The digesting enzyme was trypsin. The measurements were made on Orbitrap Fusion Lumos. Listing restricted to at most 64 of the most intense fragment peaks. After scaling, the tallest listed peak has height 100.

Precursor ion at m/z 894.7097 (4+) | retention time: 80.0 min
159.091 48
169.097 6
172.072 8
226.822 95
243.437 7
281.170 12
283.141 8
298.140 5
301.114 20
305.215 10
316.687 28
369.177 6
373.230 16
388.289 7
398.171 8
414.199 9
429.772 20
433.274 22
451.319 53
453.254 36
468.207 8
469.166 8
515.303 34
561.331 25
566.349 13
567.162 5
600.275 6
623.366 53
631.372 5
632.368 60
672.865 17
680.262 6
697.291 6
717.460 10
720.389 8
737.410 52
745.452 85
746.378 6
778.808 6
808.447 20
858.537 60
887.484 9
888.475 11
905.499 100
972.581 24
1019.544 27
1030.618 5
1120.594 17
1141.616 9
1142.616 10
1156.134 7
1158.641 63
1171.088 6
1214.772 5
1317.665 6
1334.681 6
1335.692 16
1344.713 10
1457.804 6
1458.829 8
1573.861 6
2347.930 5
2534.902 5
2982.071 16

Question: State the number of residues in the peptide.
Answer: Length: 28 residues.

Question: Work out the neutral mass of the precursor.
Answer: 3574.810 Da, i.e. (m/z − 1.00728) × 4.

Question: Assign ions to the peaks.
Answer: [(451.319, "y1 +K(+304.21)"), (566.349, "y2 +D"), (623.366, "y3 +G"), (737.410, "y4 +N"), (808.447, "y5 +A"), (905.499, "y6 +P"), (453.254, "y6^2"), (1019.544, "y7 +N"), (1120.594, "y8 +T"), (1334.681, "y10 +DV"), (433.274, "b1 +(+304.21)-Q"), (561.331, "b2 +Q"), (632.368, "b3 +A"), (745.452, "b4 +L"), (858.537, "b5 +I"), (972.581, "b6 +N"), (1158.641, "b8 +GE"), (1344.713, "b9 +W"), (1457.804, "b10 +L"), (720.389, "y4-17"), (887.484, "y6-18"), (888.475, "y6-17"), (1317.665, "y10-17"), (1141.616, "b8-17"), (717.460, "a4"), (169.097, "internal PA"), (172.072, "internal NG"), (283.141, "internal NPA"), (301.114, "internal NGE"), (414.199, "internal INGE"), (159.091, "imm W"), (305.215, "tag ion"), (1142.616, "b8-17+i")]

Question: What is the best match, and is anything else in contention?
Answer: (+304.21)-QQALINGEWLDANNGEAIDVTNPANGDK(+304.21) [99%]

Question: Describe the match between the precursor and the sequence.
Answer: Against the calculated m/z of 894.7110, the error is -1.5 ppm.

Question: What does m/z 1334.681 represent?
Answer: Ion y10 is the peak at m/z 1334.681: the last 10 residues (DVTNPANGDK), charge 1+.

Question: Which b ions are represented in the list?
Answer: b1, b2, b3, b4, b5, b6, b8, b9 and b10.